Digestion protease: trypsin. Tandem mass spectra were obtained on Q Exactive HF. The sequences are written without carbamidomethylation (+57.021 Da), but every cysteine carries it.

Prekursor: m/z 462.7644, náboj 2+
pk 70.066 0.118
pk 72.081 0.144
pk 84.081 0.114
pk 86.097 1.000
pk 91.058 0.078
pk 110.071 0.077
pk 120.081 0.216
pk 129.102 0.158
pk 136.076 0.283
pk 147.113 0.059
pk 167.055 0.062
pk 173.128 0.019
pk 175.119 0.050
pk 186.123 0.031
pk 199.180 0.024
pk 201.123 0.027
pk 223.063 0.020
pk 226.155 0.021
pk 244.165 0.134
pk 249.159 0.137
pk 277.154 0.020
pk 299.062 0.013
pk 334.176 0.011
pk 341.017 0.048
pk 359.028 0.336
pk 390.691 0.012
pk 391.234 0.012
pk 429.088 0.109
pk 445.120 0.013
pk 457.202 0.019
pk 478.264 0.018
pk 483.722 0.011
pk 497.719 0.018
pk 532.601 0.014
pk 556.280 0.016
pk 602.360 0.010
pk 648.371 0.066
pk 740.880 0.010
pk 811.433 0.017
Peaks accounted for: P immonium 70.07; K-NH3 immonium 84.08; L/I immonium 86.10; F immonium 120.08; y1-H2O 129.10; Y immonium 136.08; y1 147.11; int IS-CO 173.13; int IS 201.12; y2-H2O 226.16; y2 244.17; a2 249.16; b2 277.15; b3 334.18; y3 391.23; y4 478.26; y6 648.37; y7 811.43
Candidate: LYGISFPK
P(correct): 0.99
PTMs: none; Chemical formula: C46H69N9O11; Monoisotopic mass: 923.5117 Da; Precursor error: +2.8 ppm; Share of listed intensity explained: 69%; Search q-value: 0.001; Stretches of unproven order: none